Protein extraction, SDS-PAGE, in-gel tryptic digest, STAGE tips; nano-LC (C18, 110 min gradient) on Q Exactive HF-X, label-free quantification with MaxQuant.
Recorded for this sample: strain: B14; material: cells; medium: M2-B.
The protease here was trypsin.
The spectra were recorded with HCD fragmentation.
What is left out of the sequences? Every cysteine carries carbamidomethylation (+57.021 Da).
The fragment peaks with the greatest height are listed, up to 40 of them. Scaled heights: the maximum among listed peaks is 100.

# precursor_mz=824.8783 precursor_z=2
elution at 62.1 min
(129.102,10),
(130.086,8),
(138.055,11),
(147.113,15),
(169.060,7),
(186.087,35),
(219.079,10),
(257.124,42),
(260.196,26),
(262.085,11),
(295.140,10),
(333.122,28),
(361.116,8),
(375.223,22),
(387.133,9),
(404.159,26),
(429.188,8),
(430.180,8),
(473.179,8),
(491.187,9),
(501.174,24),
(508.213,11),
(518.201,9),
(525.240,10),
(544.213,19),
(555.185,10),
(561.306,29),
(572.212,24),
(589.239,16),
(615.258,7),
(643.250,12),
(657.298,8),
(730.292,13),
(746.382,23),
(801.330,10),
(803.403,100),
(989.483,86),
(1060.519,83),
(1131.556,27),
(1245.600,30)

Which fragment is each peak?
y1 = 147.113, y2 = 260.196, y3 = 375.223, y4 = 561.306, y6 = 746.382, y7 = 803.403, y8 = 989.483, y9 = 1060.519, y10 = 1131.556, y11 = 1245.600, b2 = 186.087, b3 = 257.124, b4 = 404.159, b5 = 518.201, b6 = 589.239, y1-H2O = 129.102, y1-NH3 = 130.086, b2-NH3 = 169.060, b4-NH3 = 387.133, b5-NH3 = 501.174, b6-CH4SO = 525.240, b6-NH3 = 572.212, b7-NH3 = 643.250, AM(ox) internal = 219.079, M(ox)N internal = 262.085, NAM(ox) internal = 333.122, WGGQ internal = 429.188

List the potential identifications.
ANAM(ox)NAAWGGQWDLK, secure

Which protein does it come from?
Putative flavin reductase domain protein (PBR_1279, D8DTM8), residues 52 to 66.

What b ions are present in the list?
b2, b3, b4, b5 and b6.

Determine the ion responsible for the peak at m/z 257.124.
At m/z 257.124: b3, corresponding to the first 3 residues (ANA), charge 1+.

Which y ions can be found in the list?
y1, y2, y3, y4, y6, y7, y8, y9, y10 and y11.